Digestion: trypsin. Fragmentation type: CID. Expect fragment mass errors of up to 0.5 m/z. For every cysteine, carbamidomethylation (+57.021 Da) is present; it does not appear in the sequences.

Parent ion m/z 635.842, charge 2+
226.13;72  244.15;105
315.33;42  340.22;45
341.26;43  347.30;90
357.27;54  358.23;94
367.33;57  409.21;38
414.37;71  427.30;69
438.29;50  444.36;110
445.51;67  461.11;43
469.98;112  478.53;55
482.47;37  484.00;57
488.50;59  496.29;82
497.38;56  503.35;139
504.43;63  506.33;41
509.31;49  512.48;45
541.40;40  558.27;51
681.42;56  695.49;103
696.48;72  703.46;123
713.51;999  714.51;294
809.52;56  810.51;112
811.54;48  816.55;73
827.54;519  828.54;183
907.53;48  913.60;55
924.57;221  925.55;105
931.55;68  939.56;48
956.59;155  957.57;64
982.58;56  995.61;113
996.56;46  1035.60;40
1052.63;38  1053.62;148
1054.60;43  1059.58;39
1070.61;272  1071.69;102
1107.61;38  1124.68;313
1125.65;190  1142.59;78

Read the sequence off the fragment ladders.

The precursor has m/z 635.842 and charge 2+, which gives a neutral mass of 1269.669 Da.

y ions read from the C-terminal end; the starting point is water plus a proton (19.018):
y? 347.30: +328.28 = an unread stretch
y? 503.35: +156.05 = R
y? 713.51: +210.16 = possibly L/I + P (order not shown)
y? 827.54: +114.03 = N
y? 956.59: +129.05 = E
y? 1070.61: +114.02 = N
From the final y ion to the whole peptide (MH+): 200.07 = possibly A + E, or L/I + S, or T + V (order not shown)

b series read N-terminus first; origin at a proton (1.007):
b? 315.33: +314.32 = possibly K/Q + W (order not shown)
b? 444.36: +129.03 = E
b? 558.27: +113.91 = N
b? 924.57: +366.30 = an unread stretch
b? 995.61: +71.04 = A
b? 1124.68: +129.07 = E
Delta (MH+ - H2O - last b): 127.99 = K/Q

These steps get as far as <200.07>NEN<210.16>RAE(K/Q), leaving the gaps open.

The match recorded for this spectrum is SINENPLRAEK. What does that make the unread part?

200.07: SI, 200.116 by calculation
210.16: PL, 210.137 by calculation
Whole peptide: calculated 1269.668 Da, measured 1269.669.

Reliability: 99%
Ions assigned:
m/z 315.33: b3
m/z 347.30: y3
m/z 357.27: y6 2+
m/z 414.37: y7 2+
m/z 427.30: b4-NH3
m/z 444.36: b4
m/z 469.98: y8-H2O 2+
m/z 503.35: y4
m/z 504.43: y4 13C
m/z 541.40: b5-NH3
m/z 558.27: b5
m/z 695.49: y6-H2O
m/z 713.51: y6
m/z 714.51: y6 13C
m/z 809.52: y7-H2O
m/z 810.51: y7-NH3
m/z 811.54: y7-NH3 13C
m/z 827.54: y7
m/z 828.54: y7 13C
m/z 907.53: b8-NH3
m/z 924.57: b8
m/z 925.55: b8 13C
m/z 939.56: y8-NH3
m/z 956.59: y8
m/z 957.57: y8 13C
m/z 995.61: b9
m/z 996.56: b9 13C
m/z 1052.63: y9-H2O
m/z 1053.62: y9-NH3
m/z 1054.60: y9-NH3 13C
m/z 1070.61: y9
m/z 1071.69: y9 13C
m/z 1107.61: b10-NH3
m/z 1124.68: b10
m/z 1125.65: b10 13C